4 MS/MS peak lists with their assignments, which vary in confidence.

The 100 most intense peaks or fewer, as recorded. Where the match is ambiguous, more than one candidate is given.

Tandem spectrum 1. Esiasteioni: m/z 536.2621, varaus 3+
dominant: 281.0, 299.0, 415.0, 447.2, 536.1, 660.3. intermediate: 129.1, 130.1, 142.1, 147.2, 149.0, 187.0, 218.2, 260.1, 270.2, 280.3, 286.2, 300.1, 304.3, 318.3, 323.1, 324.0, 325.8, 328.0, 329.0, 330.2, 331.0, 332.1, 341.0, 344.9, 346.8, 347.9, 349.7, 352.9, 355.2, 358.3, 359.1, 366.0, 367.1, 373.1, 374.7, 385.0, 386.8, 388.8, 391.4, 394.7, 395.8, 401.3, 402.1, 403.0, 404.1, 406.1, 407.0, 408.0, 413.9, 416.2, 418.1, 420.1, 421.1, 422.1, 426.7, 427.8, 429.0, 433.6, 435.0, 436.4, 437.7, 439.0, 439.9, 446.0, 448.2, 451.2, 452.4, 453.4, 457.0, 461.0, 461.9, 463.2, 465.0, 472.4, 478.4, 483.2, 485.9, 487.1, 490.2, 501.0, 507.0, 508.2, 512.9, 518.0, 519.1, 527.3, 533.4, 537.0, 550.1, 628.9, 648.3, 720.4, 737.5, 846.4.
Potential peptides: {"DLHS[Phospho]DLGESSLILK": 0.98}
Peak labels: y1 at 147.2, b4-H3PO4^2 at 218.2, y2 at 260.1, b3 at 366.0, y3 at 373.1, b9^2 at 518.0, b5-H3PO4 at 550.1, y6 at 660.3, y8 at 846.4

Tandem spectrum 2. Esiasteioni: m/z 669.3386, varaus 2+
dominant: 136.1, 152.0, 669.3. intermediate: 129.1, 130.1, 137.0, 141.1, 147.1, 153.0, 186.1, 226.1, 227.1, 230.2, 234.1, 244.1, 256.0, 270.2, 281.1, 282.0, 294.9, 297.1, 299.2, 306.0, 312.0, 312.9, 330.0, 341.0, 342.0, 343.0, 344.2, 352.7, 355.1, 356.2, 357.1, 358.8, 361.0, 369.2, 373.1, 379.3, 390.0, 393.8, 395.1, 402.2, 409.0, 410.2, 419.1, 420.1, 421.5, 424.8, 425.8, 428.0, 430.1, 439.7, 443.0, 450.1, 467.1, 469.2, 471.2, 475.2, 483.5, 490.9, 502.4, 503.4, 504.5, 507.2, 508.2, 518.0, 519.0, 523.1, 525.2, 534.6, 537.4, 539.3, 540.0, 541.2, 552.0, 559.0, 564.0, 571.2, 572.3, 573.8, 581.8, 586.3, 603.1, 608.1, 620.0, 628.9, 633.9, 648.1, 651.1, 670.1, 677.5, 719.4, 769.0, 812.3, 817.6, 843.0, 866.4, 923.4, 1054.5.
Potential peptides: {"GKIEILDS[Phospho]PASK": 0.99}
Peak labels: y1-H2O at 129.1, y1 at 147.1, b2 at 186.1, y2 at 234.1, b3-H2O at 281.1, b3 at 299.2, y4 at 402.2, b4-H2O at 410.2, b4 at 428.0, y5-H3PO4 at 471.2, b5-H2O at 523.1, b5 at 541.2, y6-H3PO4 at 586.3, y8-H3PO4 at 812.3, y10-H3PO4 at 1054.5

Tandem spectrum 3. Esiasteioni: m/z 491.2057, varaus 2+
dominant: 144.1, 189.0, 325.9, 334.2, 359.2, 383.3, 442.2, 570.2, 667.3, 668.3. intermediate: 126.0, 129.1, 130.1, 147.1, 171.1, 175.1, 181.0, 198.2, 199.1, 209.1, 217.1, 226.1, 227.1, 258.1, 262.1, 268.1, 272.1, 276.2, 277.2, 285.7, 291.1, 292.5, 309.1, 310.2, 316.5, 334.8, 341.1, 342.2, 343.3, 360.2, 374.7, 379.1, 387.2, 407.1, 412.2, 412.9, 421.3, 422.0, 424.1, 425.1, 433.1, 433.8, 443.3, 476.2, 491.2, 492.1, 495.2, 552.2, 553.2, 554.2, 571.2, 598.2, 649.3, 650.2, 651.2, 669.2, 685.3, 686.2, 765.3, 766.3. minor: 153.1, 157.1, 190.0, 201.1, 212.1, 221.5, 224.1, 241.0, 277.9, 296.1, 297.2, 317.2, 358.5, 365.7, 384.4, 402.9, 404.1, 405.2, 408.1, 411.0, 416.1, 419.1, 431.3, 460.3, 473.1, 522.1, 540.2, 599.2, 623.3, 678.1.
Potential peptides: {"DTPQT[Phospho]PSR": 0.98}
Peak labels: y1-H2O at 157.1, y1 at 175.1, a2 at 189.0, b2 at 217.1, y2 at 262.1, b3-H2O at 296.1, y6-H3PO4^2 at 334.2, y5^2 at 334.8, y3 at 359.2, y3 isotope at 360.2, y6^2 at 383.3, b4-NH3 at 425.1, y7^2 at 433.8, y4-H2O at 522.1, y4 at 540.2, y5-H3PO4 at 570.2, y5-H3PO4 isotope at 571.2, b5 at 623.3, y5-NH3 at 651.2, y6-H3PO4 at 667.3, y5 at 668.3, y5 isotope at 669.2, y6 at 765.3, y6 isotope at 766.3

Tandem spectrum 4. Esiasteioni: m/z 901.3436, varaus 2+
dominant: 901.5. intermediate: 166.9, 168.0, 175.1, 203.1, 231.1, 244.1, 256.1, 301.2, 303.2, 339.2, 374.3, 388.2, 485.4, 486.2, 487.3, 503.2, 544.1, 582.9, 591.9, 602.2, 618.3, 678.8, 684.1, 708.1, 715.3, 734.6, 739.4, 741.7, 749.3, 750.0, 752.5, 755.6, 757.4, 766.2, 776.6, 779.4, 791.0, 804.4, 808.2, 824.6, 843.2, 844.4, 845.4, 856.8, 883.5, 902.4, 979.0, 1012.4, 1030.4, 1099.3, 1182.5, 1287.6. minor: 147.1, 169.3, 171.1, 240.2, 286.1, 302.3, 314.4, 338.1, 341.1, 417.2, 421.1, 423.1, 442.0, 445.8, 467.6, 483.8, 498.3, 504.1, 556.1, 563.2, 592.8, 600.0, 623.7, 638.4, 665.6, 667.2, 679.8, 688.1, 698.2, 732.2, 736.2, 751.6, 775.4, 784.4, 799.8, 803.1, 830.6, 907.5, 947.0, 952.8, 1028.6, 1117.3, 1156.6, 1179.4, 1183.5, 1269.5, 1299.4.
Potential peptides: {"TEADSTS[Phospho]EGPEDEAQR": 0.60, "TEADST[Phospho]SEGPEDEAQR": 0.20, "TEADS[Phospho]TSEGPEDEAQR": 0.15}
The peaks do not settle the modification site.
Peak labels under the best match: y1 at 175.1, a2 at 203.1, b2 at 231.1, y2 at 303.2, y3 at 374.3, b4 at 417.2, b5-H2O at 486.2, y4 at 503.2, y5 at 618.3, y7 at 844.4, y7 isotope at 845.4, y9-H2O at 1012.4, y9 at 1030.4, y12-H3PO4 at 1287.6, b12 at 1299.4

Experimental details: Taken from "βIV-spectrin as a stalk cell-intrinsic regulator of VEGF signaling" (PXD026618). organism=Mus musculus. Data were collected on Orbitrap Fusion Lumos. Low-resolution MS/MS; allow 0.5 m/z on fragment masses.